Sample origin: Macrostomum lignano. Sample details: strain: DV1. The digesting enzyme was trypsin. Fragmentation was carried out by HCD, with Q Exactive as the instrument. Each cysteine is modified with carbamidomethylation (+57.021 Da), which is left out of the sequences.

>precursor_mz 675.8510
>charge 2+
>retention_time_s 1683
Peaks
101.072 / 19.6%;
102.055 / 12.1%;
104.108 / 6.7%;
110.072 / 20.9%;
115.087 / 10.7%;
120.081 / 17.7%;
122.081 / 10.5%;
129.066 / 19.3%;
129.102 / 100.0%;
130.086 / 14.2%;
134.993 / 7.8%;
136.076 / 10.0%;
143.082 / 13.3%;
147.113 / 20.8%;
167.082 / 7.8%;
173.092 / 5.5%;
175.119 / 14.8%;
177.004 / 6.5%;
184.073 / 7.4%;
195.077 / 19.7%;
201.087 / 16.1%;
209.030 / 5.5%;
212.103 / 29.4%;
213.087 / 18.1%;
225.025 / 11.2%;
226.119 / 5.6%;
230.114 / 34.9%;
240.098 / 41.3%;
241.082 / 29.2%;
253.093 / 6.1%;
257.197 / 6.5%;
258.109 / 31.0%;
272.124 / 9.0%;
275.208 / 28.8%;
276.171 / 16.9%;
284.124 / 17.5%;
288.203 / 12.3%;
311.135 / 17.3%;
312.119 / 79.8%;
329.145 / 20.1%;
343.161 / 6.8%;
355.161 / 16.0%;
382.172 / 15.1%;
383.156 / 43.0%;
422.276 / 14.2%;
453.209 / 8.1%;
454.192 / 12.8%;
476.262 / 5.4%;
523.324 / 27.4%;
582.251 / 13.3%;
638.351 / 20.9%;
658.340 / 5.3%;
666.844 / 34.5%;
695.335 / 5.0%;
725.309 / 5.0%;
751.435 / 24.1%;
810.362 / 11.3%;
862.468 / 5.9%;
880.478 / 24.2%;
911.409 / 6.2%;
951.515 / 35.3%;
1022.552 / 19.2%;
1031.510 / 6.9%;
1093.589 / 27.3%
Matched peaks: 147.113 = y1, 275.208 = y2, 422.276 = y3, 523.324 = y4, 638.351 = y5, 751.435 = y6, 880.478 = y7, 951.515 = y8, 476.262 = y8^2+, 1022.552 = y9, 1093.589 = y10, 258.109 = b2, 329.145 = b3, 129.102 = y1-H2O, 130.086 = y1-NH3, 257.197 = y2-H2O, 862.468 = y7-H2O, 240.098 = b2-H2O, 241.082 = b2-NH3, 311.135 = b3-H2O, 312.119 = b3-NH3, 382.172 = b4-H2O, 383.156 = b4-NH3, 453.209 = b5-H2O, 454.192 = b5-NH3, 582.251 = b6-H2O, 695.335 = b7-H2O, 810.362 = b8-H2O, 911.409 = b9-H2O, 101.072 = a1, 230.114 = a2, 666.844 = prec-H2O^2+, 115.087 = internal AA-CO, 143.082 = internal AA, 173.092 = internal EA-CO, 201.087 = internal EA, 272.124 = internal EAA, 276.171 = internal FK, 343.161 = internal EAAA, 102.055 = E immonium, 120.081 = F immonium
Putative IDs:
1) QEAAAEIDTFKK | 0.99
Mods: none
Theoretical neutral mass: 1349.6827 Da
Precursor error: +3.5 ppm
Backbone bonds with an ion: 10 of 11
Protein match: V-type proton ATPase subunit G (BOX15_Mlig008207g1, A0A267DRM6)
Precursor neutral mass: 1349.687 Da
Residues the ladder does not order: Q1-E2